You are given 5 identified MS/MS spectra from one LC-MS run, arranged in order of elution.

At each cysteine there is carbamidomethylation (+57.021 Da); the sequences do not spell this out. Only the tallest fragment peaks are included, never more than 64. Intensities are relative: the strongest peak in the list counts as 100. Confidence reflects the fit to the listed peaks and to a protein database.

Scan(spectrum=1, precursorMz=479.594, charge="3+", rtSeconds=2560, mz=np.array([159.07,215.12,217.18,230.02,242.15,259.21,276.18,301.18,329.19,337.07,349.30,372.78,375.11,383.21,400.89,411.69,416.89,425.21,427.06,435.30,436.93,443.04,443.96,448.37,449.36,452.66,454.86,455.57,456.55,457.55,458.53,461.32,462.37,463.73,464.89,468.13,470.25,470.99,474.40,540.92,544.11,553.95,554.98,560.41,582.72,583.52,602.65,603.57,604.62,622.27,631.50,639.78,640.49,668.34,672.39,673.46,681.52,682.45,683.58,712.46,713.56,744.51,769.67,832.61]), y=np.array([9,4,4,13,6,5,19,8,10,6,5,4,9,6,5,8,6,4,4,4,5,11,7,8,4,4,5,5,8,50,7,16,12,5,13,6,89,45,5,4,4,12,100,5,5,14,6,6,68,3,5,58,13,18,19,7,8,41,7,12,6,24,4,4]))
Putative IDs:
  TGAVYLCPLTAHK[Label:13C(6)] - firm
Ions assigned: [(554.98, "y9++"), (604.62, "y10++"), (639.78, "y11++"), (672.39, "y6"), (668.34, "y12++"), (230.02, "b3"), (329.19, "b4"), (159.07, "b2"), (301.18, "a4"), (673.46, "y6 M+1"), (383.21, "b7++"), (416.89, "y7++")]

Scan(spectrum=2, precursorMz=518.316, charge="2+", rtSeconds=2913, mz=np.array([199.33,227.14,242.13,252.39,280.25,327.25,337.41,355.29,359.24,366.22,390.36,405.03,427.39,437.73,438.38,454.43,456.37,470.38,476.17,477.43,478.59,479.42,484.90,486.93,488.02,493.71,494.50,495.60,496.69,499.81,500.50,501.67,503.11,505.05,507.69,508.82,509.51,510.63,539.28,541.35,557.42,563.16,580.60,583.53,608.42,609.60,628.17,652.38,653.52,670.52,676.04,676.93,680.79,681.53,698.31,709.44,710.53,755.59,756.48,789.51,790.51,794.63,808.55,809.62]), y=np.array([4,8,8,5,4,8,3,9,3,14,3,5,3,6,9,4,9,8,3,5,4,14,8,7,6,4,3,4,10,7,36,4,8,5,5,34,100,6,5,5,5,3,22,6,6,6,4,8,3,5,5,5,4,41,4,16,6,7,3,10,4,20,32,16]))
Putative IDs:
  AGILTTLNAR[Label:13C(6)] - firm
Ions assigned: [(509.51, "precursor-H2O++"), (681.53, "y6"), (580.60, "y5"), (794.63, "y7"), (479.42, "y4"), (366.22, "y3"), (355.29, "b4"), (456.37, "b5"), (438.38, "b5-H2O"), (242.13, "b3"), (557.42, "b6"), (670.52, "b7"), (252.39, "y2"), (337.41, "b4-H2O")]

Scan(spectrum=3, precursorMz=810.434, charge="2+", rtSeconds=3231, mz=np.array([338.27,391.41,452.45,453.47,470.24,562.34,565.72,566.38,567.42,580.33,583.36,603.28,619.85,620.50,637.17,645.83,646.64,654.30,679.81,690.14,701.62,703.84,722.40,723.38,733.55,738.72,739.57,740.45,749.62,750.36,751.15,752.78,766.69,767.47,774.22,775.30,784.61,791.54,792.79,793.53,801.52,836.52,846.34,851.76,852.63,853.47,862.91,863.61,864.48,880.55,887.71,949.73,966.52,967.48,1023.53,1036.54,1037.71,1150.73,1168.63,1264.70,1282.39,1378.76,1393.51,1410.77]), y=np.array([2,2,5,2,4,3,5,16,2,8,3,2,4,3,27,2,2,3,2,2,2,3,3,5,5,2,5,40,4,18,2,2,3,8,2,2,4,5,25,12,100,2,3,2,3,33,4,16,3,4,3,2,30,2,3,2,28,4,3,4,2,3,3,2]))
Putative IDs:
  QLNNLALLCQNQGK[Label:13C(6)] - firm
Ions assigned: [(801.52, "precursor-H2O++"), (740.45, "y6"), (853.47, "y7"), (966.52, "y8"), (1037.71, "y9"), (750.36, "b7-NH3"), (566.38, "b5-NH3"), (863.61, "b8-NH3"), (580.33, "y5"), (767.47, "b7"), (723.38, "y6-NH3"), (739.57, "a7"), (880.55, "b8"), (470.24, "b4"), (864.48, "b8-NH3 M+1"), (852.63, "a8"), (654.30, "b6"), (1023.53, "b9-NH3"), (1378.76, "y12"), (1168.63, "b10"), (562.34, "y5-H2O"), (583.36, "b5"), (722.40, "y6-H2O"), (836.52, "y7-NH3"), (567.42, "b5-NH3 M+1"), (690.14, "y12++"), (967.48, "y8 M+1"), (1410.77, "b12")]

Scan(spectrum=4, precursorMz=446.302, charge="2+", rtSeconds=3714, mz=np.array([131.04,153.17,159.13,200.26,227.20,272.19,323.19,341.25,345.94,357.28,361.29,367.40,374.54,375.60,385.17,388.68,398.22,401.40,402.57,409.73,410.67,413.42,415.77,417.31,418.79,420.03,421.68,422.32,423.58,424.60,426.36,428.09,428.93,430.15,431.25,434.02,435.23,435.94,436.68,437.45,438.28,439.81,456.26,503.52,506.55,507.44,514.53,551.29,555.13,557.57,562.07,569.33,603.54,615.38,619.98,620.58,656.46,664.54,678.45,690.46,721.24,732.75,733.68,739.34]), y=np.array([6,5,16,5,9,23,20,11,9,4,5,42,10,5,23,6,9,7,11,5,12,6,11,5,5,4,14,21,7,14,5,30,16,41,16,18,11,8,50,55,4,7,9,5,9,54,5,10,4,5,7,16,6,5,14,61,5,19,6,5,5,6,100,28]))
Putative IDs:
  SALLALGLK[Label:13C(6)] - firm
Ions assigned: [(733.68, "y7"), (620.58, "y6"), (437.45, "precursor-H2O++"), (507.44, "y5"), (367.40, "y7++"), (739.34, "b8"), (385.17, "b4"), (272.19, "b3"), (323.19, "y3"), (159.13, "b2"), (569.33, "b6"), (551.29, "b6-H2O"), (456.26, "b5"), (131.04, "a2"), (153.17, "y1"), (357.28, "a4")]

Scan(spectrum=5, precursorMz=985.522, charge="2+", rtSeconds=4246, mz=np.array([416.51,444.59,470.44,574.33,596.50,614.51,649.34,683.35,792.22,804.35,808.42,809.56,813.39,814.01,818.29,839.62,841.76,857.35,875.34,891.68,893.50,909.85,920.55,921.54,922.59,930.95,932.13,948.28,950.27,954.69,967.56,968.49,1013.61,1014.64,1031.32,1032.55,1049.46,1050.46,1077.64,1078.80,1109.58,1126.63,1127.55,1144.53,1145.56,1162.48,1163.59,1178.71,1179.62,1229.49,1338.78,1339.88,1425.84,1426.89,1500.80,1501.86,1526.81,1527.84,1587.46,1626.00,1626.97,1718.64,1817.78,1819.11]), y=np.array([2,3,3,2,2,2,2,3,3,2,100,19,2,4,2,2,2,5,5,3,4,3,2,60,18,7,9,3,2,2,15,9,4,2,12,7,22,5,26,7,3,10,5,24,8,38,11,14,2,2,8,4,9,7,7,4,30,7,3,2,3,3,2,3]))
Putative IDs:
  TSGVVTSCTGVLPQLSMVK[Label:13C(6)] - firm
Ions assigned: [(808.42, "y7"), (921.54, "y8"), (1162.48, "b12"), (1526.81, "y14"), (1077.64, "y10"), (1144.53, "b12-H2O"), (1049.46, "b11"), (809.56, "y7 M+1"), (922.59, "y8 M+1"), (1178.71, "y11"), (1163.59, "b12 M+1"), (1425.84, "y13"), (1145.56, "b12-H2O M+1"), (1338.78, "y12"), (1527.84, "y14 M+1"), (1500.80, "b15"), (1426.89, "y13 M+1"), (1078.80, "y10 M+1"), (875.34, "b9-H2O"), (1050.46, "b11 M+1"), (893.50, "b9"), (1501.86, "b15 M+1"), (1339.88, "y12 M+1"), (891.68, "y17++"), (470.44, "y4"), (792.22, "b8"), (1626.97, "y15 M+1"), (1626.00, "y15"), (1179.62, "y11 M+1"), (1817.78, "b18"), (813.39, "y15++")]

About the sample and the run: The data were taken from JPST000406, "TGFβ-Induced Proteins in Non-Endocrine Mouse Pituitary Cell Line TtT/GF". Sample origin: Mus musculus. Recorded for this sample: strain: TtT/GF; material: cultured cells; silac mix: vehicle (light) and SB431542 TGFβ receptor I inhibitor (heavy); fraction: fraction 18. The digestion used trypsin. What were the spectra measured on? LTQ Orbitrap. Fragment m/z values are accurate only to about 0.5.